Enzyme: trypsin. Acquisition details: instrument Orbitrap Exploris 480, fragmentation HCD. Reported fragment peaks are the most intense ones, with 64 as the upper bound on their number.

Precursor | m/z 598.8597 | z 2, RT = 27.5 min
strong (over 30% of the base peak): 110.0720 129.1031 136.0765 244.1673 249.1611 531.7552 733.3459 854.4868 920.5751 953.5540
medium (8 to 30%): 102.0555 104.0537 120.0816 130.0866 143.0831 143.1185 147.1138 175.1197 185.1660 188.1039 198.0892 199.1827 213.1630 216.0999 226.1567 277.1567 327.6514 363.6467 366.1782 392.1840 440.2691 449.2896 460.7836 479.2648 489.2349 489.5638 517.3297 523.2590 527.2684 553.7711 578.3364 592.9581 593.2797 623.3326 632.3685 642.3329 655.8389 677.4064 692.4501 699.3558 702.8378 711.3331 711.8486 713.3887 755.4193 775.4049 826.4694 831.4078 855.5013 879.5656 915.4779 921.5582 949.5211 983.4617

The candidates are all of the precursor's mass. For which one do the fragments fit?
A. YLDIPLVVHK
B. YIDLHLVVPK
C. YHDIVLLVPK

Option B: YIDLHLVVPK.

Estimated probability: 99%
Fragment assignments: y1 (147.1138), y2 (244.1673), y6 (692.4501), y8^2+ (460.7836), y9^2+ (517.3297), b2 (277.1567), b3 (392.1840), b5 (642.3329), b6 (755.4193), b7 (854.4868), b8 (953.5540), y1-18 (129.1031), y1-17 (130.0866), y2-18 (226.1567), a2 (249.1611), int. DLH (366.1782), int. HLVV (449.2896), int. IDLH (479.2648), H immonium (110.0720), Y immonium (136.0765)